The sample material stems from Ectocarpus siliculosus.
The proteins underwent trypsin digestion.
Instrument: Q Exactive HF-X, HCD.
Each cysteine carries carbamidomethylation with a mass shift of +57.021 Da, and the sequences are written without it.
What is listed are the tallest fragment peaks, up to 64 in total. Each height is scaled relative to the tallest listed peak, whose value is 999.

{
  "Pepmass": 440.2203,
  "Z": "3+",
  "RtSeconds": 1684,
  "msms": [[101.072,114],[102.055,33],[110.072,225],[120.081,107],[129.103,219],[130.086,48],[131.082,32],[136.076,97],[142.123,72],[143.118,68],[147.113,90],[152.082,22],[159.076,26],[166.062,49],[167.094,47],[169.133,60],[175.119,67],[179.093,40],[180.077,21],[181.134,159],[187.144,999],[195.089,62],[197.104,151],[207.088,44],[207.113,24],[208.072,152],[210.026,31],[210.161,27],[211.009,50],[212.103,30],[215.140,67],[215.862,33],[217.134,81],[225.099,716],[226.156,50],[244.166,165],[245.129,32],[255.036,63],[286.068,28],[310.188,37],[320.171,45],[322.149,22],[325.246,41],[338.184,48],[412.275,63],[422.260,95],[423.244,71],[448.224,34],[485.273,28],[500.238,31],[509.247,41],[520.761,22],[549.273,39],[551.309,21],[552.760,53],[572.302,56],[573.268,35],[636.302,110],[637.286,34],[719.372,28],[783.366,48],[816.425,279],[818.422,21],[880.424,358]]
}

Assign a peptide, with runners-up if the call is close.
TISHPFSTGM[+15.9949]PK
Estimated confidence: 99%
Competing matches: none found

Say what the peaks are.
- 187.14: a_2
- 880.42: y_8
- 816.43: y_8-CH4SO
- 110.07: immonium H
- 129.10: y_1-H2O
- 244.17: y_2
- 636.30: y_6
- 120.08: immonium F
- 147.11: y_1
- 215.14: b_2
- 572.30: y_6-CH4SO
- 552.76: y_10++
- 226.16: y_2-H2O
- 338.18: int(ISH)
- 130.09: y_1-NH3
- 783.37: y_7
- 320.17: int(ISH-H2O)
- 509.25: y_9++
- 549.27: y_5
- 448.22: y_4
- 500.24: y_9-H2O++
- 719.37: y_7-CH4SO
- 485.27: y_5-CH4SO
- 322.15: int(SHP)
- 520.76: y_10-CH4SO++

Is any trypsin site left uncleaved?
None.